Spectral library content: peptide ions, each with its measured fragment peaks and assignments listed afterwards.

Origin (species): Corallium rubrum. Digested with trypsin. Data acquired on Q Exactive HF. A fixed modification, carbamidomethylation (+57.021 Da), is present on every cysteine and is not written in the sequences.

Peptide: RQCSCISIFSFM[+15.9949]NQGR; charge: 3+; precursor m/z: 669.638
112.088 (48) immonium R-NH3
116.017 (37)
120.072 (70)
120.081 (999) immonium F
128.082 (55)
129.066 (481)
129.103 (48)
133.043 (255) immonium C(cam)
146.093 (183)
173.129 (199)
175.120 (406) y_1
181.062 (48)
186.089 (54)
201.123 (106)
207.114 (155)
227.049 (45)
232.141 (61) y_2
233.164 (41)
235.108 (43)
243.091 (159)
244.077 (121)
246.128 (65)
248.071 (148)
267.110 (57)
268.094 (54)
271.087 (76)
272.070 (381)
289.098 (55)
358.119 (117) internal-QCS-H2O
359.099 (112)
360.200 (61) y_3
361.154 (43) internal-SCI
376.130 (42) internal-QCS
410.114 (147)
428.125 (50)
474.243 (50) y_4
621.276 (63) y_5
692.262 (130) b_5
769.337 (63)
791.372 (145)
805.346 (57) b_6
827.909 (74)
855.378 (78) y_7
874.364 (240) b_7-H2O
892.380 (156) b_7
938.443 (148) y_8-CH4SO
977.471 (76) a_8
1002.455 (61) y_8
1003.436 (65)
1005.465 (115) b_8
Match probability: 99%

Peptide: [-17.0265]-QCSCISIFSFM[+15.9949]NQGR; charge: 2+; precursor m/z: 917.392
120.082 (485) immonium F
129.067 (168)
129.103 (68)
133.043 (255) immonium C(cam)
136.077 (65)
157.097 (56)
158.092 (52) y_1-NH3
175.120 (326) y_1
183.150 (51)
185.093 (76)
197.129 (63)
201.124 (87) internal-IS
232.141 (341) y_2
240.098 (47)
244.076 (179) a_2
246.128 (66)
248.071 (213) internal-CS
268.094 (202)
272.071 (854) b_2
289.096 (60)
302.173 (80)
304.128 (86)
341.091 (54) b_3-H2O
343.143 (145) internal-SCI-H2O
358.119 (506)
359.103 (370) b_3
360.202 (220) y_3
361.154 (62) internal-SCI
376.130 (604)
410.114 (999)
428.124 (628)
430.179 (160)
473.130 (212)
474.244 (223) y_4
491.140 (128) a_4
501.121 (526) b_4-H2O
513.216 (167)
519.134 (360) b_4
541.210 (501)
557.282 (120) y_5-CH4SO
604.224 (53) a_5
621.280 (81) y_5
632.222 (153) b_5
701.241 (254) b_6-H2O
704.351 (165) y_6-CH4SO
719.248 (70) b_6
768.345 (154) y_6
791.382 (390) y_7-CH4SO
839.389 (75)
840.381 (61)
855.380 (467) y_7
938.449 (761) y_8-CH4SO
985.420 (49) y_8-NH3
986.456 (235)
987.441 (79)
1002.445 (705) y_8
1051.531 (178) y_9-CH4SO
1099.520 (57)
1115.535 (165) y_9
1121.568 (49)
1138.565 (683) y_10-CH4SO
1186.565 (349)
1202.567 (519) y_10
1251.648 (71) y_11-CH4SO
Match probability: 99%